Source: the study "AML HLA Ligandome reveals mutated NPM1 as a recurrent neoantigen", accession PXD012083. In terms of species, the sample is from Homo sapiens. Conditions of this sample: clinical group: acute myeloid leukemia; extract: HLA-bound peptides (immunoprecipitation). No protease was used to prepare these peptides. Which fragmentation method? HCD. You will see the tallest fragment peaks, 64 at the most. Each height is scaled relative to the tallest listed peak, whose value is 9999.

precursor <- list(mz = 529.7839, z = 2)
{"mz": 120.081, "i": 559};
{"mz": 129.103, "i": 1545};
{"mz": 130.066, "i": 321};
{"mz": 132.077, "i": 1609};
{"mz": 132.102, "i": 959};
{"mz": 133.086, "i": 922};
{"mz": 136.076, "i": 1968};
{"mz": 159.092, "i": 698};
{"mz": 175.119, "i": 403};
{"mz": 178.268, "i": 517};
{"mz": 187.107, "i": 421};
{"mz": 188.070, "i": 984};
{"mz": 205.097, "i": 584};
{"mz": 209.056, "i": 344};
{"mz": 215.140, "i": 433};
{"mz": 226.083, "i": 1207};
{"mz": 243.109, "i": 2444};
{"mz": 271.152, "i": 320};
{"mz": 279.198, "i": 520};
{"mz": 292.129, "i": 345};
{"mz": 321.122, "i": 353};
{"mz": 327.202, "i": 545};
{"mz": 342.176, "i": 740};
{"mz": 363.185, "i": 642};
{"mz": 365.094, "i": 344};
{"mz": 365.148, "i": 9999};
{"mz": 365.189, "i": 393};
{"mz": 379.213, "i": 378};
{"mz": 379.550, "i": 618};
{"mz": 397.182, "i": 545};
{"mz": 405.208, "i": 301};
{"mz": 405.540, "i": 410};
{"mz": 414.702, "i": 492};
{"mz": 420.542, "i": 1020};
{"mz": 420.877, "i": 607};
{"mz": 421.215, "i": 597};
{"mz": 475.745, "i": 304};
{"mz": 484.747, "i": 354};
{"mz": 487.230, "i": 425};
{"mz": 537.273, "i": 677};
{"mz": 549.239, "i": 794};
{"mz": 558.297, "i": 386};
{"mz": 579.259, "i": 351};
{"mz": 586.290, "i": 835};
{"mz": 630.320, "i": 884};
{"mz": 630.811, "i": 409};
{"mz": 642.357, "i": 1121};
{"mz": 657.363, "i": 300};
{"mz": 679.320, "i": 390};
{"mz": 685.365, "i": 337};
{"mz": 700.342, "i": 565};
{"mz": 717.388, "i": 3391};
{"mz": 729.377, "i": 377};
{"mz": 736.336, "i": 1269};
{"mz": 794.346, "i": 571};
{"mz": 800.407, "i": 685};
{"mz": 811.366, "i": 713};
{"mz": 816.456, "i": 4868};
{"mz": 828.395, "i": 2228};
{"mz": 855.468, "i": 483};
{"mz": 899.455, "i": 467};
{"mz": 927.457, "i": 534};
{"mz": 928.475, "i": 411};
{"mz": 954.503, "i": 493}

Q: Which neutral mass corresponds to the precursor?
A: It is 1057.553 Da, since (m/z − 1.00728) × 2 gives that value.

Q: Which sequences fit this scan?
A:
#1 NQVSRDQVL	0.99

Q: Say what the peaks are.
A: 816.456 [y7] | 717.388 [y6] | 243.109 [b2] | 828.395 [b7] | 226.083 [b2-NH3] | 132.102 [y1] | 342.176 [b3] | 811.366 [b7-NH3] | 700.342 [b6] | 927.457 [b8] | 414.702 [b7 2+]

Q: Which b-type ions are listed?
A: b2, b3, b6, b7 and b8.

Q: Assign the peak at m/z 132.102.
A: The signal at m/z 132.102 corresponds to y1, namely the last residue (L), charge 1+.